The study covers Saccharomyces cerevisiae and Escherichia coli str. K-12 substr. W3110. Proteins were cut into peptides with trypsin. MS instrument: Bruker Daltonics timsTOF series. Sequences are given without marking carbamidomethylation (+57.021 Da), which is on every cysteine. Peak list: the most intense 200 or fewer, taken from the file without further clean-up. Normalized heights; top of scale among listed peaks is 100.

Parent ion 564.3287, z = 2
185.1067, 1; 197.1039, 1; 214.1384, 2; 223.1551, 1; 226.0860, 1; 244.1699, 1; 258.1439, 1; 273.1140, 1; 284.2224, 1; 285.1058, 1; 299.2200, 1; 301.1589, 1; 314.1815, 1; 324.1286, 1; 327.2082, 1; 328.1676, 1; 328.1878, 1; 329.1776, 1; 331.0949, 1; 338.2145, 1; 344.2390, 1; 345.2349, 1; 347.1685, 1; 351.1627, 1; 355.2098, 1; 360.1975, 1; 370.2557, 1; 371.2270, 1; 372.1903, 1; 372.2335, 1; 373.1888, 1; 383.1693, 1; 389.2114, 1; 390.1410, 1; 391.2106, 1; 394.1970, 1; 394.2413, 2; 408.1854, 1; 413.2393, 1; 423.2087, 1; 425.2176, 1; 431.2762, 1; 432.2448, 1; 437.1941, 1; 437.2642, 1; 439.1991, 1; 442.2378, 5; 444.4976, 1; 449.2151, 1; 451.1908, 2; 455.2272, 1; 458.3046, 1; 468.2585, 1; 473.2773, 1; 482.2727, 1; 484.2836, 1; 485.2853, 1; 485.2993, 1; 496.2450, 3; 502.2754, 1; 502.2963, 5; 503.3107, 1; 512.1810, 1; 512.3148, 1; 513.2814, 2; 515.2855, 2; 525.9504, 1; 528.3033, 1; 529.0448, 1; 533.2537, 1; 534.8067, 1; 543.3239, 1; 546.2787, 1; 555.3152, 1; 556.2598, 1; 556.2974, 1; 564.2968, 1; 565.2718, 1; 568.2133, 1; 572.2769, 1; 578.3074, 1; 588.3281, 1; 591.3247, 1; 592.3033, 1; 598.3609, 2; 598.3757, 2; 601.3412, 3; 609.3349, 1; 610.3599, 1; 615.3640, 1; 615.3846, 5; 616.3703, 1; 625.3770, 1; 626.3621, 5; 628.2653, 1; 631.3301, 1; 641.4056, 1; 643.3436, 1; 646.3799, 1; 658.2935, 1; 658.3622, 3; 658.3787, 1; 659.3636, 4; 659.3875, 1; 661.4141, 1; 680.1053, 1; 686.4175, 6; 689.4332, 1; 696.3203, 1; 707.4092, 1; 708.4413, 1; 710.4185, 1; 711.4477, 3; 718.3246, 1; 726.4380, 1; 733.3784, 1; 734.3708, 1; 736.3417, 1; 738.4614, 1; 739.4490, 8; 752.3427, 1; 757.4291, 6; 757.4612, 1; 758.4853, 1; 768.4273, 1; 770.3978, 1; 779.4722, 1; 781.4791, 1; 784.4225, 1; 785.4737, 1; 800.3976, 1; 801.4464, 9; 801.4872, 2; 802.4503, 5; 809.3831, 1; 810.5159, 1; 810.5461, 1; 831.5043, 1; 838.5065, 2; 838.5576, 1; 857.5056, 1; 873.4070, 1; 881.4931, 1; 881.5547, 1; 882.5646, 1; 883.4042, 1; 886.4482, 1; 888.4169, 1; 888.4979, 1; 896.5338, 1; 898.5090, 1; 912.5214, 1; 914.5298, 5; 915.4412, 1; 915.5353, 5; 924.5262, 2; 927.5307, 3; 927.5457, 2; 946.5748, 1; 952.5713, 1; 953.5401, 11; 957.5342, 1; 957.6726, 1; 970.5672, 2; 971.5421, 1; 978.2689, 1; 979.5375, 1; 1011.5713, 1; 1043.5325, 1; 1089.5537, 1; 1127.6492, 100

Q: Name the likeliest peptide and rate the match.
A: GRIDAILVDR - 99%

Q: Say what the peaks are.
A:
389.21  y_3
502.30  y_4
615.38  y_5
686.42  y_6
801.45  y_7
914.53  y_8
327.21  b_3
442.24  b_4
513.28  b_5
626.36  b_6
739.45  b_7
838.51  b_8
953.54  b_9
273.11  y_2-NH3
372.19  y_3-NH3
484.28  y_4-H2O
598.36  y_5-NH3
784.42  y_7-NH3
896.53  y_8-H2O
197.10  b_2-NH3
425.22  b_4-NH3
496.25  b_5-NH3
609.33  b_6-NH3
299.22  a_3
485.29  a_5
711.45  a_7
810.52  a_8
555.32  precursor-H2O++
1127.65  precursor
328.19  int(LVD)
413.24  int(IDAI)
802.45  y_7 13C
915.54  y_8 13C

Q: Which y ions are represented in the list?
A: y3, y4, y5, y6, y7 and y8.

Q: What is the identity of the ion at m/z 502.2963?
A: For m/z 502.2963, the assignment is y_4: the last 4 residues (LVDR), charge 1+.